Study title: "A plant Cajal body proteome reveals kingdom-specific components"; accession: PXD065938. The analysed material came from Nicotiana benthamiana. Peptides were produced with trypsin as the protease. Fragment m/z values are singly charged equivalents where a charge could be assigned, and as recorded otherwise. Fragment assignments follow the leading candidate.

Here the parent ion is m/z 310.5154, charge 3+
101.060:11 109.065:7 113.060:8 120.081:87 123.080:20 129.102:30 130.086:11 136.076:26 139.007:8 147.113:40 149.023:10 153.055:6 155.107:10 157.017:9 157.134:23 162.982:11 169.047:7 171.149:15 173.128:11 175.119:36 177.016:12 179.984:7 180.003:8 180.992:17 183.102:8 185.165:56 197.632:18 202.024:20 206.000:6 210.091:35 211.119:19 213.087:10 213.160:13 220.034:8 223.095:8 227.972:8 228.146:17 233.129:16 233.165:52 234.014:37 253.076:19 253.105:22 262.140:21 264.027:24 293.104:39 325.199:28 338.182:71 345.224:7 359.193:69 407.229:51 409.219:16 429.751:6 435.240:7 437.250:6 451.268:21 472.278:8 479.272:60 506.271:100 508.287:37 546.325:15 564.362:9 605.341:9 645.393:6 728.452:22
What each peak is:
175.12: y1
338.18: y2
451.27: y3
508.29: y4
605.34: y5
429.75: y7(2+)
228.15: b2
325.20: b3
479.27: b5
211.12: b2-NH3
136.08: Imm-Y
First choice: ARPPGIYR, very strong
Molecular formula: C42H68N14O10 | Calculated mass: 928.5243 Da | Precursor mass error: +0.1 ppm | Observed mass: 928.524 Da